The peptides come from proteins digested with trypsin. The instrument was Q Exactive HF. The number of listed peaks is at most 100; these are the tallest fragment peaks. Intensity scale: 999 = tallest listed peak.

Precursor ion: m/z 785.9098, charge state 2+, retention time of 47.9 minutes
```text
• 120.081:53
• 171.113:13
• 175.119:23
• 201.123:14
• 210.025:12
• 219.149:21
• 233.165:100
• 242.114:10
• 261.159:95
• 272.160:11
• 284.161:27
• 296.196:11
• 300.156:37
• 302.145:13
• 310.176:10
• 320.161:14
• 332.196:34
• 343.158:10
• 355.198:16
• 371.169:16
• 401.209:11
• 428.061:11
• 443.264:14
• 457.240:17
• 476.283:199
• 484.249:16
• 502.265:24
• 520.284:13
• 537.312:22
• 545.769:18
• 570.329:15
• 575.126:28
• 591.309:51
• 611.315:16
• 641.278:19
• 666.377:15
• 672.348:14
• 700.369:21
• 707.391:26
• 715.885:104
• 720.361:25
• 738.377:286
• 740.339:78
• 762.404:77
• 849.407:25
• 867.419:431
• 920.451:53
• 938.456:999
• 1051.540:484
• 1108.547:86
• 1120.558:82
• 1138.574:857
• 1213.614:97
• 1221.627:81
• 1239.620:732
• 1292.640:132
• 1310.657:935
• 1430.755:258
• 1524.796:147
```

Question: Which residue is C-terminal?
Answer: Residue: arginine (R).

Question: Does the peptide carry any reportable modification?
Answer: Modifications to report: none.

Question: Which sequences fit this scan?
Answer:
1. IFATSLAEFDSITR (confidence 99%)

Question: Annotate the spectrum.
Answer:
* 120.081 = immonium F
* 175.119 = y1
* 201.123 = int SL
* 233.165 = a2
* 261.159 = b2
* 272.160 = int SLA
* 320.161 = int FAT
* 332.196 = b3
* 476.283 = y4
* 502.265 = b5-H2O
* 591.309 = y5
* 720.361 = y6-H2O
* 738.377 = y6
* 849.407 = y7-H2O
* 867.419 = y7
* 920.451 = y8-H2O
* 938.456 = y8
* 1051.540 = y9
* 1120.558 = y10-H2O
* 1138.574 = y10
* 1239.620 = y11
* 1292.640 = y12-H2O
* 1310.657 = y12

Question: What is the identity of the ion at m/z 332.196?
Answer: m/z 332.196 is b3: the first 3 residues (IFA), charge 1+.

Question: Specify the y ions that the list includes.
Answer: y1, y4, y5, y6, y7, y8, y9, y10, y11 and y12.

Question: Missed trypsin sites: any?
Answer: There are none.

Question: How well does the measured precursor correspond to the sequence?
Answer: Expected m/z 785.9092; deviation +0.7 ppm.